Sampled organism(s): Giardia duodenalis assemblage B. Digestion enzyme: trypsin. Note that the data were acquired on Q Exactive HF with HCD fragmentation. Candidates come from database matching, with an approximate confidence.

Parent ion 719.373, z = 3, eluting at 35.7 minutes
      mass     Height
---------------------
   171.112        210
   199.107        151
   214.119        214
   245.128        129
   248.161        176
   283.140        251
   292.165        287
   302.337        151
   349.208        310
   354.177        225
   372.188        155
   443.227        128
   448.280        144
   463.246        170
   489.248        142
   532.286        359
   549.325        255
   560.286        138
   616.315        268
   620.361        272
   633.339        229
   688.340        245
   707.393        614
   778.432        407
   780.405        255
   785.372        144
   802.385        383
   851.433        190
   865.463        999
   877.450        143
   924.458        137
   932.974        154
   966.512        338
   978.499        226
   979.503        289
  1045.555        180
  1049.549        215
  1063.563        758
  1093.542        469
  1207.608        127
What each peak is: {"248.161": "y2 +TK", "349.208": "y3 +T", "448.280": "y4 +V", "549.325": "y5 +T", "620.361": "y6 +A", "707.393": "y7 +S", "778.432": "y8 +A", "865.463": "y9 +S", "966.512": "y10 +T", "1063.563": "y11 +P", "532.286": "y11++", "932.974": "y18++", "292.165": "b2 +KY", "633.339": "b5 +PPF", "780.405": "b6 +F", "979.503": "b8 +AQ", "1093.542": "b9 +N", "1045.555": "y11-H2O", "924.458": "y18-NH3++", "372.188": "b3-NH3", "616.315": "b5-NH3", "171.112": "int(PT-CO)", "199.107": "int(PT)", "245.128": "int(PF)", "489.248": "int(PPFF)", "560.286": "int(PPFFA)"}
Peptide: KYPPFFAQNPTSASATVTTK [high, 99%]
Modifications: none
Theoretical neutral mass: 2155.0950 Da
Bonds covered: 14 of 19
Residues whose order the peaks leave open: K1-Y2, P3-F5, A7-Q8, T19-K20